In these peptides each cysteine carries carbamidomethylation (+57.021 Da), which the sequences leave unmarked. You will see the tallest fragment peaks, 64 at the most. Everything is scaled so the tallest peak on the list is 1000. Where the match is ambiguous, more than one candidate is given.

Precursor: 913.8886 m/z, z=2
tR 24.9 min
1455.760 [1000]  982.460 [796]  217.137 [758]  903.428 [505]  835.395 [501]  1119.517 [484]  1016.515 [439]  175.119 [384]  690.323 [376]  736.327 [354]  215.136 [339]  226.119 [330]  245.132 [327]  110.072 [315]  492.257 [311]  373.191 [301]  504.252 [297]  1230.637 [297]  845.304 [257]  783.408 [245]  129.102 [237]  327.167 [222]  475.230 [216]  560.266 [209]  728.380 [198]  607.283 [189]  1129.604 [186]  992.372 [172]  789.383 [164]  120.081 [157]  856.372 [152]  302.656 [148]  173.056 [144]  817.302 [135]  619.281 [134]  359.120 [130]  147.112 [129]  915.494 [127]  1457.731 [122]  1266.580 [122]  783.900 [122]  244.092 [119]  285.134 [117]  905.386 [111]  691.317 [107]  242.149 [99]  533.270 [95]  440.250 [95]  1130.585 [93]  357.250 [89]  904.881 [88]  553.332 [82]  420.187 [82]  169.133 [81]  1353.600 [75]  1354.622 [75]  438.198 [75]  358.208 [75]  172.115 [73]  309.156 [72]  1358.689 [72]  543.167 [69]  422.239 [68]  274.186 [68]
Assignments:
y1: 175.119
y2: 274.186
y3: 492.257
y4: 607.283
y5: 736.327
y6: 835.395
y7: 982.460
y8: 1119.517
y8 2+: 560.266
y9: 1266.580
y14 2+: 856.372
b2: 173.056
b3: 244.092
b4: 359.120
b8: 845.304
b9: 992.372
y3-NH3: 475.230
b6-H2O: 543.167
prec-H2O 2+: 904.881
prec-NH3 2+: 905.386
Imm-H: 110.072
Imm-F: 120.081
Candidates: {"DGADDSFHFVEDW(diox)VR": "90%"}
Calculated mass: 1825.7544 Da
Share of listed intensity explained: 38%
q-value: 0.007
Protein: Carbonic anhydrase (LOC100834303, A0A0Q3GCH7)
Protein positions: 191-205
Taxon: Brachypodium distachyon
Observed mass: 1825.763 Da

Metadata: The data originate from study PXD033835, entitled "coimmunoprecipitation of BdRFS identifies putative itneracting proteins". The analysed material came from Brachypodium distachyon. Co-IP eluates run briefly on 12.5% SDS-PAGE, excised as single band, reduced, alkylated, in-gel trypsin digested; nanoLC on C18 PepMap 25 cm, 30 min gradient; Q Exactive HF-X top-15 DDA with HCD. The sample was digested using trypsin. Dissociation method: HCD.